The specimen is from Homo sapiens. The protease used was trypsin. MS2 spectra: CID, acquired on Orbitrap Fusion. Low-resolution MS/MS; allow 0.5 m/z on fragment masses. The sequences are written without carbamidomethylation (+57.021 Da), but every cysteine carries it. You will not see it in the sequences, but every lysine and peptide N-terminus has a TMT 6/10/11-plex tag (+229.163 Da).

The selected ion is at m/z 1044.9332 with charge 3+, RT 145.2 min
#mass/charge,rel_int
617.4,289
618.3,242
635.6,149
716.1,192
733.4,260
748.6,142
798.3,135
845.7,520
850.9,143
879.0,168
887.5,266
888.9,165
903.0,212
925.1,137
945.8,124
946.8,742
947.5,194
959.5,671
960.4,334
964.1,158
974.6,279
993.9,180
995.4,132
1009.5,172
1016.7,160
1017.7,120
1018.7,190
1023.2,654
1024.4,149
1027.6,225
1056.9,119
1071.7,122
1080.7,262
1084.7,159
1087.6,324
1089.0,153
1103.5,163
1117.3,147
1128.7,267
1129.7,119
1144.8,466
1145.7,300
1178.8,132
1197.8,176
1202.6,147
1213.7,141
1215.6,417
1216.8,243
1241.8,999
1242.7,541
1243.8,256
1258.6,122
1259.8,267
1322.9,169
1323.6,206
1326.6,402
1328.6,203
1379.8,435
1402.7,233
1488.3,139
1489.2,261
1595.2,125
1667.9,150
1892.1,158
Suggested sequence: TISAVGEQLLPTVEHLQLELDQLK
Probability: 99%
Monoisotopic mass: 3131.7848 Da; Species: Homo sapiens; Neutral mass: 3131.778 Da; Residues whose order the peaks leave open: T1-E7, Q8-L9, P11-E14, L20-D21
Matched peaks: y3 617.4, y10++ 733.4, y5 845.7, b7 887.5, b15++ 903.0, y14++ 946.8, b16++ 959.5, y6 974.6, y7 1087.6, b9 1128.7, b9 isotope 1129.7, b19++ 1144.8, y8-H2O 1197.8, a10 1213.7, y8 1215.6, b10 1241.8, b10 isotope 1242.7, b21++ 1258.6, b22++ 1322.9, y9 1328.6, b23++ 1379.8, b14 1667.9, y14 1892.1